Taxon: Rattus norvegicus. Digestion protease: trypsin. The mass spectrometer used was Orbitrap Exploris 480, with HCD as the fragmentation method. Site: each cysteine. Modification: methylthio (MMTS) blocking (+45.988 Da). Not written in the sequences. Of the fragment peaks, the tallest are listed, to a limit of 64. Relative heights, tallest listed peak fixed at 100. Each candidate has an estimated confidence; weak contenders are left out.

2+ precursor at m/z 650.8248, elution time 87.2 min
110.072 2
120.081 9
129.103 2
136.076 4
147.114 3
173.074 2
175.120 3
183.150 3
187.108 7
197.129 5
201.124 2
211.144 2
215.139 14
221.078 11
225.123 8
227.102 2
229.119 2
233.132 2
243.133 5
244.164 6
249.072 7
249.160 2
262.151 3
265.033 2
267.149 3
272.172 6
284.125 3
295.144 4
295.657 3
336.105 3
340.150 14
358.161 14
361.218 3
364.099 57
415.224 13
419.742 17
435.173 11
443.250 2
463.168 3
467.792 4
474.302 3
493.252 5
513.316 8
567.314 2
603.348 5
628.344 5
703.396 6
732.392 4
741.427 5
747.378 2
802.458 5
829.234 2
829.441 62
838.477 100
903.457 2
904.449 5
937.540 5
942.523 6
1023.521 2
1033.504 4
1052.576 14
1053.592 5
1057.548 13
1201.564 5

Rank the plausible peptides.
  VCDVPLDQLPR [99%]

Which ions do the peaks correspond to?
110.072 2 none
120.081 9 none
129.103 2 none
136.076 4 none
147.114 3 none
173.074 2 none
175.120 3 y1
183.150 3 int(PL-CO)
187.108 7 none
197.129 5 int(VP)
201.124 2 int(LD-CO)
211.144 2 int(PL)
215.139 14 none
221.078 11 a2
225.123 8 none
227.102 2 none
229.119 2 int(LD)
233.132 2 none
243.133 5 none
244.164 6 none
249.072 7 b2
249.160 2 none
262.151 3 none
265.033 2 int(CD)
267.149 3 none
272.172 6 y2
284.125 3 none
295.144 4 none
295.657 3 none
336.105 3 a3
340.150 14 none
358.161 14 none
361.218 3 none
364.099 57 b3
415.224 13 none
419.742 17 y7^2
435.173 11 a4
443.250 2 none
463.168 3 b4
467.792 4 none
474.302 3 none
493.252 5 none
513.316 8 y4
567.314 2 int(PLDQL)
603.348 5 none
628.344 5 y5
703.396 6 none
732.392 4 none
741.427 5 y6
747.378 2 none
802.458 5 none
829.234 2 none
829.441 62 none
838.477 100 y7
903.457 2 none
904.449 5 none
937.540 5 y8
942.523 6 none
1023.521 2 none
1033.504 4 none
1052.576 14 y9
1053.592 5 none
1057.548 13 none
1201.564 5 y10
Probably co-isolated: ELDLPEELVSR, charge 2, m/z 650.34; its peaks: b2 243.13 | y2 262.15 | b3 358.16 | y3 361.22 | y4 474.30 | y5 603.35 | y6 732.39 | y7 829.44 | y8 942.52 | y9 1057.55